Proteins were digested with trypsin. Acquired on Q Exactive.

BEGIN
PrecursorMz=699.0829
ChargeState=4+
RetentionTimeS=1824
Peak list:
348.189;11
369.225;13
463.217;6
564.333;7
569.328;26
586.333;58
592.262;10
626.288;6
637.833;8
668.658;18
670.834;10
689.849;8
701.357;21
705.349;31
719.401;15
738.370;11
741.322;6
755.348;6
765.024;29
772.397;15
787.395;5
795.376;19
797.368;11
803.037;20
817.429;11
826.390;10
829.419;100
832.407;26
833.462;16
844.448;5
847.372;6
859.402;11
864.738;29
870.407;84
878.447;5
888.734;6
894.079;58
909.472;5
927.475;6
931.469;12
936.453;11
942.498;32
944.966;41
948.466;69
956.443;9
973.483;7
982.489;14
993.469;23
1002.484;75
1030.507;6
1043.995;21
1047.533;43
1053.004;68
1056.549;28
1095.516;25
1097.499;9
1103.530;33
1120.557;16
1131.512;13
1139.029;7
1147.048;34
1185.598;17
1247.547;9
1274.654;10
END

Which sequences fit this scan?
LADSNSTTN(+0.98)GNKDAENLVDKLEDNSK 95%

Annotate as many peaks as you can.
y3 348.189, y4 463.217, y5 592.262, y11^2 637.833, y18^3 668.658, y6 705.349, y21^3 765.024, y14^2 795.376, y22^3 803.037, y24^3 870.407, y25^3 894.079, y17-17^2 936.453, y17^2 944.966, y8 948.466, y18-18^2 993.469, y18^2 1002.484, y9-17 1030.507, y19-18^2 1043.995, y9 1047.533, y19^2 1053.004, y20^2 1103.530, y21^2 1147.048, y11 1274.654

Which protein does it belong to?
Uncharacterized protein At3g49140 (At3g49140, Q0WMN5), residues 324 to 349 (not unique: other genes encoding it, 3).

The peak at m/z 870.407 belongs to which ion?
The ion y24^3 gives the peak at m/z 870.407; it corresponds to the last 24 residues (DSNSTTNGNKDAENLVDKLEDNSK), charge 3+.